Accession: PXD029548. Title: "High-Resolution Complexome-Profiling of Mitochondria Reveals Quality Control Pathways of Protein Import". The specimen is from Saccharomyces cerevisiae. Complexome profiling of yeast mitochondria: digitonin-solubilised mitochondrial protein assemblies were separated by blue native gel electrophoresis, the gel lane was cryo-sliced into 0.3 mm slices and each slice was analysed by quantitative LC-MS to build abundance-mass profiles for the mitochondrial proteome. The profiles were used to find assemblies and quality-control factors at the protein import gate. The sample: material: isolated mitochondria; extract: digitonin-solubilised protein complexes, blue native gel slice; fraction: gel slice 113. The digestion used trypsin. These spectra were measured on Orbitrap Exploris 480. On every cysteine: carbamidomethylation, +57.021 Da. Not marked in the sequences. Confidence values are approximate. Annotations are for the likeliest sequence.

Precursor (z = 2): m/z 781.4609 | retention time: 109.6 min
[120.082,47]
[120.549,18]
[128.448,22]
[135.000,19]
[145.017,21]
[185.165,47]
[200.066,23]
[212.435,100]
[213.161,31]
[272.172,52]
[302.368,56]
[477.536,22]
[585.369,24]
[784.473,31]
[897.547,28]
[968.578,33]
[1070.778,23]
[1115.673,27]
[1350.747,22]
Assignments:
m/z 272.172: y2+ +PR
m/z 585.369: y5+ +SLI
m/z 784.473: y7+ +AQ
m/z 897.547: y8+ +L
m/z 968.578: y9+ +A
m/z 1115.673: y10+ +F
m/z 213.161: b2+ +LV
m/z 185.165: a2+
m/z 120.082: F immonium
Interpretation: LVFSFALAQSLIPR [high]
Modifications: none
Chemical formula: C75H120N18O18
Calculated mass: 1560.9028 Da
Precursor mass error: +2.8 ppm
Backbone bonds with an ion: 7 of 13
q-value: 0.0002
From protein: Mitochondrial GTP/GDP carrier protein 1 (GGC1, P38988)
Residues: 280-293
Precursor neutral mass: 1560.907 Da